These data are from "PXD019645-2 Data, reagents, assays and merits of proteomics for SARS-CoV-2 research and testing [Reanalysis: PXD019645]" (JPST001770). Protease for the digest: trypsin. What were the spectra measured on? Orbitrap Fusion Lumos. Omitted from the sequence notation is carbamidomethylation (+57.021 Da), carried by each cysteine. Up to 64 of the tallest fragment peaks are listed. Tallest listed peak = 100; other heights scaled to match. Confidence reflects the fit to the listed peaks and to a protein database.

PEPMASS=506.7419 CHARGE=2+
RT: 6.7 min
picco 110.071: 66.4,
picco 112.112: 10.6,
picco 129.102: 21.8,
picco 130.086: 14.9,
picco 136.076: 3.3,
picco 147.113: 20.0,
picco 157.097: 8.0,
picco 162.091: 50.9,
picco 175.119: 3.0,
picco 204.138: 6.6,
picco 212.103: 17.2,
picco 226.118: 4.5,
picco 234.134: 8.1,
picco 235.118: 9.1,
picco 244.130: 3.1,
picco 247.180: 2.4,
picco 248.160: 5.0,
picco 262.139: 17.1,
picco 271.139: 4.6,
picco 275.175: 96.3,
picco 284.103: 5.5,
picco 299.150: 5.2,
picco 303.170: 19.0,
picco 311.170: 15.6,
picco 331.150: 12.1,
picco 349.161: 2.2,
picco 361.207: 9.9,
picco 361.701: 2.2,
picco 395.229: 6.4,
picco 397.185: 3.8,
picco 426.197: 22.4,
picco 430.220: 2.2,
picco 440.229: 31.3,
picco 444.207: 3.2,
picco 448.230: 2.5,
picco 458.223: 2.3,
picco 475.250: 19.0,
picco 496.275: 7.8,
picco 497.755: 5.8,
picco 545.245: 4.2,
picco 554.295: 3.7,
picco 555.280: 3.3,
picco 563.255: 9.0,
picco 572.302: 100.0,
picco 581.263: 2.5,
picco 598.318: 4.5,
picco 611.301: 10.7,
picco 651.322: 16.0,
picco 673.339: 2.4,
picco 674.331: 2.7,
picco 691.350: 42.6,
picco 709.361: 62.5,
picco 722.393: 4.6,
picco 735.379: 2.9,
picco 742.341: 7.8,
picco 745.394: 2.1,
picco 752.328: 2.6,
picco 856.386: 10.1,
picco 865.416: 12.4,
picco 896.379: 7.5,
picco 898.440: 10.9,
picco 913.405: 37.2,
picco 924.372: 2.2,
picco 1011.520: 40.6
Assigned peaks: 147.11 (y1) | 248.16 (y2) | 395.23 (y3) | 496.28 (y4) | 611.30 (y5) | 742.34 (y6) | 856.39 (y7) | 913.41 (y8) | 157.10 (b2) | 271.14 (b3) | 130.09 (y1-NH3) | 896.38 (y8-NH3) | 129.10 (a2)
Likeliest peptide: VGNMDTFTK (prob. 99%)
Mods: none; Formula: C43H69N11O15S; Monoisotopic mass: 1011.4695 Da; Matched intensity: 17%; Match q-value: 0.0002; Precursor neutral mass: 1011.469 Da